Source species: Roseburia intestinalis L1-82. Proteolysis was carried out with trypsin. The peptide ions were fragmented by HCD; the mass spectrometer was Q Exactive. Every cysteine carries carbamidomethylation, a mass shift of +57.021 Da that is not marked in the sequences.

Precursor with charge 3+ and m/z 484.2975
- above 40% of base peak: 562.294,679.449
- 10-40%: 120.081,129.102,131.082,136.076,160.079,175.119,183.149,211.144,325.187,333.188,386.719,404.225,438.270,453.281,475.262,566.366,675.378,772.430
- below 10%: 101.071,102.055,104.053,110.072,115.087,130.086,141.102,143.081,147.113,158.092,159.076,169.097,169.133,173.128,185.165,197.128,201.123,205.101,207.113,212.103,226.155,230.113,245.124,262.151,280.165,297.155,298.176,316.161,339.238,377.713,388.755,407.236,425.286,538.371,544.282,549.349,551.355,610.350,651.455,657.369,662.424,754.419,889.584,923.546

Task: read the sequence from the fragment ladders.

With m/z 484.2975 and charge 3+, the precursor has a neutral mass of 1449.871 Da.

y-ion series, C-terminus onward, starting at 19.018 (water plus a proton):
y1 175.119: +156.101 = R
y2 262.151: +87.032 = S
y3 333.188: +71.037 = A
y4 404.225: +71.037 = A
y5 475.262: +71.037 = A
y6 562.294: +87.032 = S
y7 675.378: +113.084 = L/I
y8 772.430: +97.052 = P
Whole peptide (MH+) minus the last y ion: 678.45 = a gap that this step does not resolve

In the b series, reading runs from the N-terminus and begins at a proton (1.007):
b2 226.155: +225.148 = a gap consistent with K + P
b4 453.281: +227.126 = a gap consistent with A + R, or L/I + N, or Q + V
b5 566.366: +113.085 = L/I
b6 679.449: +113.083 = L/I
b8 889.584: +210.135 = a gap consistent with L/I + P

These singly charged ions give only part of the sequence: {225.148}{227.126}LLPLSAAASR. I and L are not distinguished.

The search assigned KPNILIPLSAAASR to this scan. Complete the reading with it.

225.148 = KP (calculated 225.148)
227.126 = NI (calculated 227.127)
Calculated mass 1449.867 Da; observed 1449.871 Da.

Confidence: very strong
Annotated peaks:
| m/z | ion |
|---|---|
| 562.294 | y6 |
| 679.449 | b6 |
| 404.225 | y4 |
| 566.366 | b5 |
| 183.149 | internal IP-28 |
| 475.262 | y5 |
| 175.119 | y1 |
| 675.378 | y7 |
| 772.430 | y8 |
| 333.188 | y3 |
| 325.187 | internal PNI |
| 453.281 | b4 |
| 211.144 | internal IP |
| 386.719 | y8(2+) |
| 131.082 | internal SA-28 |
| 438.270 | internal PNIL |
| 159.076 | internal SA |
| 280.165 | internal PLS-18 |
| 245.124 | y2-17 |
| 377.713 | y8-18(2+) |
| 298.176 | internal PLS |
| 212.103 | internal PN |
| 651.455 | a6 |
| 230.113 | internal SAA |
| 158.092 | y1-17 |
| 173.128 | internal LS-28 |
| 262.151 | y2 |
| 889.584 | b8 |
| 388.755 | b7(2+) |
| 316.161 | y3-17 |
| 115.087 | internal AA-28 |
| 201.123 | internal LS |
| 538.371 | a5 |
| 226.155 | b2 |
| 551.355 | internal PNILI |
| 544.282 | y6-18 |
| 657.369 | y7-18 |
| 754.419 | y8-18 |
| 143.081 | internal AA |
| 425.286 | a4 |
| 662.424 | b6-17 |